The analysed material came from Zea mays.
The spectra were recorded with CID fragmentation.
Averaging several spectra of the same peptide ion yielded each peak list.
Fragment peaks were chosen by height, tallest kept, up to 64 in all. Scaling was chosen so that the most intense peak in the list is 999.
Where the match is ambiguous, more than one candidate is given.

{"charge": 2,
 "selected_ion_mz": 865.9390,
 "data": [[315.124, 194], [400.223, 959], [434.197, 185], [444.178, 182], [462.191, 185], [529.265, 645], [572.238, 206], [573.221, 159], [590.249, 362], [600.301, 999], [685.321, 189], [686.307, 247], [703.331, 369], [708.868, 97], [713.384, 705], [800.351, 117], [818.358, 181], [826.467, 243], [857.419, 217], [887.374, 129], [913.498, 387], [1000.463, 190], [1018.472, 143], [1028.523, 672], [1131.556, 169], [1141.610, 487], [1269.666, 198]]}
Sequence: EANFQLDSLIAEPQR (0.99)
Elemental formula: C75H119N21O26
Cleavages seen: 10 of 14
Residues the ladder does not order: E1-N3, P13-R15
Interpreted peaks:
y3: 400.223
y4: 529.265
y5: 600.301
y6: 713.384
y7: 826.467
y8: 913.498
y9: 1028.523
y10: 1141.610
y11: 1269.666
y12++: 708.868
b3: 315.124
b4: 462.191
b5: 590.249
b6: 703.331
b7: 818.358
b9: 1018.472
b10: 1131.556
b4-H2O: 444.178
b5-H2O: 572.238
b5-NH3: 573.221
b6-H2O: 685.321
b6-NH3: 686.307
b7-H2O: 800.351
b8-H2O: 887.374
b9-H2O: 1000.463
a4: 434.197
prec-NH3++: 857.419